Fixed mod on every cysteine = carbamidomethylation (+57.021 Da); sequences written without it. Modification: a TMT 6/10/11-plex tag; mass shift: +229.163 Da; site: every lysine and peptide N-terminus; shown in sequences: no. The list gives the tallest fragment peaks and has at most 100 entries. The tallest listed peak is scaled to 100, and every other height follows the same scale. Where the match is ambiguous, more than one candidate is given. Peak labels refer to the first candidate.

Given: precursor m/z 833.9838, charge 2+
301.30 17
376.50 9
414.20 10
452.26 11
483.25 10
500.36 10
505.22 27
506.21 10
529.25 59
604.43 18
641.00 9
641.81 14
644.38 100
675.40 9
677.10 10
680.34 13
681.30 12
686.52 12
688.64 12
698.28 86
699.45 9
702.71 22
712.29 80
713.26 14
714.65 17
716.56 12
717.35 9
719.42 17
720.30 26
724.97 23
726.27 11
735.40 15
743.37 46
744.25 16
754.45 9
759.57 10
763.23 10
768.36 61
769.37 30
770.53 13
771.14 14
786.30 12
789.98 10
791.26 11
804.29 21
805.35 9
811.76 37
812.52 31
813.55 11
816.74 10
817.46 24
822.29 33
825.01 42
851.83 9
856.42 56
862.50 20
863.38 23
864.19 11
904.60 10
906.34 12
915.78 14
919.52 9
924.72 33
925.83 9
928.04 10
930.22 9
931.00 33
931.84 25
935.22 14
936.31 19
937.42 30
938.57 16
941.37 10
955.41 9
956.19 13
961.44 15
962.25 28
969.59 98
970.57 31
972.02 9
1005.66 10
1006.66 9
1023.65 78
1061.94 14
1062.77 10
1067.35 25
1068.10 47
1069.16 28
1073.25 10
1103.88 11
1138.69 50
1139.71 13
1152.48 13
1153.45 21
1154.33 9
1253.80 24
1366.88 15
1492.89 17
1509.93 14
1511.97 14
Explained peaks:
* 500.36 = y4
* 698.28 = y6 +PT
* 811.76 = y7 +I
* 924.72 = y8 +L
* 1023.65 = y9 +V
* 1138.69 = y10 +D
* 1253.80 = y11 +D
* 1366.88 = y12 +L
* 301.30 = b1 +A
* 414.20 = b2 +L
* 529.25 = b3 +D
* 644.38 = b4 +D
* 743.37 = b5 +V
* 856.42 = b6 +L
* 969.59 = b7 +I
* 1492.89 = b12
* 483.25 = y4-NH3
* 1005.66 = y9-H2O
* 825.01 = prec-H2O++
* 699.45 = y6 M+1
* 744.25 = b5 M+1
* 925.83 = y8 M+1
* 970.57 = b7 M+1
* 1139.71 = y10 M+1
Likeliest peptide: ALDDVLIPTPLDR
Confidence: 0.99
Modifications: only the fixed ones
Calculated mass: 1665.9504 Da
Error: +1.6 ppm
Intensity explained: 40%
Bond coverage: 9 of 12
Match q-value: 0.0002
From protein: Uncharacterized protein (PAPYR_9412, A0ABQ8U8H8)
Protein positions: 995-1007
Observed mass: 1665.953 Da
Residues whose order the peaks leave open: P8-T9, P10-D12

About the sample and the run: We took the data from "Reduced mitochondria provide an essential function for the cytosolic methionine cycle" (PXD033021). organism=Paratrimastix pyriformis. The sample: material: cells; tmt channels: differential centrifugation subcellular fractions (LOPIT). The peptides come from proteins digested with trypsin. Recorded with CID fragmentation (instrument: Orbitrap Fusion). MS2 resolution: low (0.5 m/z tolerance).